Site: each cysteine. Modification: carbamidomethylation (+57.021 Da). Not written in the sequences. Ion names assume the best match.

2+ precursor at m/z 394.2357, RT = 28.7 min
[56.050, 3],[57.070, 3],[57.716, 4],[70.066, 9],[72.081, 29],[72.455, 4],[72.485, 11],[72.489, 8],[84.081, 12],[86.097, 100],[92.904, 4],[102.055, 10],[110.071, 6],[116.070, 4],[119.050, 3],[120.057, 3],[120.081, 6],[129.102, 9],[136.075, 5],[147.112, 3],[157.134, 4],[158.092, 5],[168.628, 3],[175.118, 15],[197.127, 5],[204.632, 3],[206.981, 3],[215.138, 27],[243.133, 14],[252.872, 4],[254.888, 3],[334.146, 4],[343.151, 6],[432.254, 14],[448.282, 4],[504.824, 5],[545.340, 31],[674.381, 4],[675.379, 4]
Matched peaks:
| m/z | ion |
|---|---|
| 175.118 | y1 +R |
| 432.254 | y4 +GTV |
| 545.340 | y5 +L |
| 674.381 | y6 +E |
| 243.133 | b2 +LE |
| 158.092 | y1-17 |
| 215.138 | a2 |
| 72.081 | Imm-V |
| 86.097 | Imm-L/I |
| 102.055 | Imm-E |
Candidates, best first: {"LELGTVR": "firm, 99%"}
Calculated monoisotopic mass: 786.4600 Da
Precursor error: -3.9 ppm
Bonds covered: 4 of 6
Organism: Nitrospira moscoviensis
Order taken from the database: G4-V6

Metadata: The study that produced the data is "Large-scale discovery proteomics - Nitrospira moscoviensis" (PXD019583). This one is from Nitrospira moscoviensis. Sample conditions: run type: fraction series; strain: M-1; genome: NZ_CP011801.1; material: cells; medium: NOB mineral salts medium with nitrite; setting: membrane bioreactor, steady state; extract: soluble protein fraction, high pH reversed-phase fractionated; fraction: high pH fraction 8. Proteolytic enzyme: trypsin. Data acquired on Q Exactive.